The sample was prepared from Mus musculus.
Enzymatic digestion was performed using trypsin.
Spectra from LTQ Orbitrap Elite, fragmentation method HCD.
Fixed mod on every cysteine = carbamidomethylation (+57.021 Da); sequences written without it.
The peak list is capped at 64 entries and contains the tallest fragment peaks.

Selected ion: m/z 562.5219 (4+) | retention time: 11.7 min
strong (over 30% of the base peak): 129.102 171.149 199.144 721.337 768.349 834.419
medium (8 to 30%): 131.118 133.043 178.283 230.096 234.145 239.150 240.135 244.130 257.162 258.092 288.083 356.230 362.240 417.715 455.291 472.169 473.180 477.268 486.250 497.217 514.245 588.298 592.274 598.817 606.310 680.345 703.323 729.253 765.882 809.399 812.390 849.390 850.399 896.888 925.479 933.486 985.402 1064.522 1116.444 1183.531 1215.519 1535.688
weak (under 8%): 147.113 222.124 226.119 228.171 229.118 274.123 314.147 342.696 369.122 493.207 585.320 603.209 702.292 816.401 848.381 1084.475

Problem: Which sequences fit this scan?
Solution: VVKQPCPSDGDMVIDEDKSK
Certainty: firm, 99%

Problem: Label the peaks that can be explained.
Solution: {"y(1)+": 147.113, "y(2)+": 234.145, "y(3)+": 362.240, "y(4)+": 477.268, "y(5)+": 606.310, "y(6)+": 721.337, "y(7)+": 834.419, "y(7)++": 417.715, "y(8)+": 933.486, "y(9)+": 1064.522, "y(14)+": 1535.688, "y(14)++": 768.349, "y(16)++": 896.888, "b(2)+": 199.144, "b(11)+": 1183.531, "b(11)++": 592.274, "y(1)-H2O+": 129.102, "y(5)-H2O+": 588.298, "y(6)-H2O+": 703.323, "y(7)-H2O+": 816.401, "a(2)+": 171.149, "int QP": 226.119, "int VK": 228.171, "int ID": 229.118, "int PC-CO": 230.096, "int DK": 244.130, "int KQ": 257.162, "int PC": 258.092, "int DGD": 288.083, "int VKQ": 356.230, "int PSDGD": 472.169, "int KQPC": 514.245, "int PSDGDM": 603.209, "imm C(cam)": 133.043}

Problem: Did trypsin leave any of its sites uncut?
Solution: 2 left uncut: after K3 and K18.

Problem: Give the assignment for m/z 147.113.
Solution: The ion y(1)+ accounts for m/z 147.113: the last residue (K), charge 1+.